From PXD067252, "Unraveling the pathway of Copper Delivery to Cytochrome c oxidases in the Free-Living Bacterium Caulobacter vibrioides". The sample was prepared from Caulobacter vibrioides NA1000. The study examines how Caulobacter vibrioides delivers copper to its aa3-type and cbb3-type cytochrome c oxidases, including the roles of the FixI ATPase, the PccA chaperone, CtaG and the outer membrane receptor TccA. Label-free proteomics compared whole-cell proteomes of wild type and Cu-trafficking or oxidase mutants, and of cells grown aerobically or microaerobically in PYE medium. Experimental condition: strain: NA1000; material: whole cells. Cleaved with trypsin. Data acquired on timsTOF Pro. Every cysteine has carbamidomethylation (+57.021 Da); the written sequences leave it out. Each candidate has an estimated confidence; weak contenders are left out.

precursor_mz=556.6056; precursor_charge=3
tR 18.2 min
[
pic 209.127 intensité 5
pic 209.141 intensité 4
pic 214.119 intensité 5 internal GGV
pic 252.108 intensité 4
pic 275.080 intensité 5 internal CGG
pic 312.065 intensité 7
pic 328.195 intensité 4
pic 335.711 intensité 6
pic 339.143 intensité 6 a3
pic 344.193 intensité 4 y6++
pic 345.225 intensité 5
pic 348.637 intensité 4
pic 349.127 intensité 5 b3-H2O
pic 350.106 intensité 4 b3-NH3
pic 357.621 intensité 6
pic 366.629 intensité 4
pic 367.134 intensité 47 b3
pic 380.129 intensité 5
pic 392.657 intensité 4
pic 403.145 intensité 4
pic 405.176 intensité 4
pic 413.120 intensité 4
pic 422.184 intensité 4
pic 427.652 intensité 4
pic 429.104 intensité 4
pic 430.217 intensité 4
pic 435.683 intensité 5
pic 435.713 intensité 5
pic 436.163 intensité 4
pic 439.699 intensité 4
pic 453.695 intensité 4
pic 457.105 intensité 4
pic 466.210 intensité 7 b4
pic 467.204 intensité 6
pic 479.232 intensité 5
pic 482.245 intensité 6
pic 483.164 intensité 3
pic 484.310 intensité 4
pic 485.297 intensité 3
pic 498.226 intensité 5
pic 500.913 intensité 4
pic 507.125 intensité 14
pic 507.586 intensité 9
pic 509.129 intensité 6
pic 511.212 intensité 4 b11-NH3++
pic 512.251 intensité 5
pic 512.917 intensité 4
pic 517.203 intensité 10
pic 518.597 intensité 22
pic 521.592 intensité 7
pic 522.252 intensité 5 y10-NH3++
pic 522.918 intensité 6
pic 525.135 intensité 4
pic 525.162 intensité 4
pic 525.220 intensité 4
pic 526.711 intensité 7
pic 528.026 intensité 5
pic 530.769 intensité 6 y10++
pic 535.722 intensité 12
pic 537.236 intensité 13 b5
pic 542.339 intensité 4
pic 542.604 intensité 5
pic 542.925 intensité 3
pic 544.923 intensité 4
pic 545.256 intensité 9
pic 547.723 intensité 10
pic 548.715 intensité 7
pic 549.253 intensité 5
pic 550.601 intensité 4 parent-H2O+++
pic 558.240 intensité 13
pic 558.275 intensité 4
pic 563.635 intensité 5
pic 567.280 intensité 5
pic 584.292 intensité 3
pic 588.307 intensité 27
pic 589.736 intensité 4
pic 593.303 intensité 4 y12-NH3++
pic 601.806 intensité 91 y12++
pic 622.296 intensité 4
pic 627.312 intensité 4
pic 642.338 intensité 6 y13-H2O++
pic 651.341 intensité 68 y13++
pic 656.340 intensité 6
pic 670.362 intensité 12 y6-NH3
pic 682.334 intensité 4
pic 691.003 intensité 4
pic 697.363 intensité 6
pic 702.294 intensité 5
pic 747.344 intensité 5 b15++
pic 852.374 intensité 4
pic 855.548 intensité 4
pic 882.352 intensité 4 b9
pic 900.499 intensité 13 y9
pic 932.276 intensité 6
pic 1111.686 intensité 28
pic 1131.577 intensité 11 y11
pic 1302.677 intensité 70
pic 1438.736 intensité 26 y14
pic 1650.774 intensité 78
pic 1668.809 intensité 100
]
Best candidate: DNHVAACGGVGEAVRR
Confidence in the match: high, 99%
Lower-ranked matches: none in contention
PTMs: only the fixed ones
Formula: C66H110N26O23S
Calculated monoisotopic mass: 1666.7958 Da
Intensity explained: 34%
Source protein: Probable nicotinate-nucleotide pyrophosphorylase [carboxylating] (CCNA_03009, A0A0H3CB69)
Residues: 171-186
Organism: Caulobacter vibrioides
Neutral mass: 1666.795 Da
Residues whose order the peaks leave open: D1-N2, G11-R15